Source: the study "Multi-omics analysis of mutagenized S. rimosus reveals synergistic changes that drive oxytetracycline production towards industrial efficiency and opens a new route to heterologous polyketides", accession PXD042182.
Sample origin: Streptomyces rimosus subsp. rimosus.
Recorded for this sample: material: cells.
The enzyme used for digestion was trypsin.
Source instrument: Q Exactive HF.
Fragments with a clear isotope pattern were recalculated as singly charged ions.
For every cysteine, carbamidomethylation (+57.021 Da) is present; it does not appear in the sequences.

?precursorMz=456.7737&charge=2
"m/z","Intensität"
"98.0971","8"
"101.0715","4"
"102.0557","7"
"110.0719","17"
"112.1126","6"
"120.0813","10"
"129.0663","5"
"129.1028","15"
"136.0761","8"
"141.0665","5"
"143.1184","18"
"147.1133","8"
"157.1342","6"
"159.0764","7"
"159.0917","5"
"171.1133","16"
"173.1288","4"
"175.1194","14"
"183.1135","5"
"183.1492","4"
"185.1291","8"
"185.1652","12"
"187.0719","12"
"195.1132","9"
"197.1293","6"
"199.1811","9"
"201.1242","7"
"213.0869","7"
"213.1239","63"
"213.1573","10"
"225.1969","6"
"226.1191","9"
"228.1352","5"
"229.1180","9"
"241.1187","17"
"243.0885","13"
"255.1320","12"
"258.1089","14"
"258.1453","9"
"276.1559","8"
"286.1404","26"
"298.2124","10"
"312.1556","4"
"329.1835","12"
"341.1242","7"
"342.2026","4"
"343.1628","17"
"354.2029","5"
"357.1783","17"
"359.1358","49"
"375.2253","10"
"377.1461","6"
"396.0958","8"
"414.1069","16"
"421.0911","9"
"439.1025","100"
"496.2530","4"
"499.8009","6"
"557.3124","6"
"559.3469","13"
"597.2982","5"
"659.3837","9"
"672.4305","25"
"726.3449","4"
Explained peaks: 147.1133 [y1]; 276.1559 [y2]; 375.2253 [y3]; 559.3469 [y5]; 672.4305 [y6]; 241.1187 [b2]; 354.2029 [b3]; 129.1028 [y1-18]; 258.1453 [y2-18]; 213.1239 [a2]; 298.2124 [internal LAI]; 342.2026 [internal IVE]; 102.0557 [imm. E]
Plausible peptides:
  [Delta:H(2)C(2)]-DVLAIVEK (confidence 80%)
Observed mass: 911.533 Da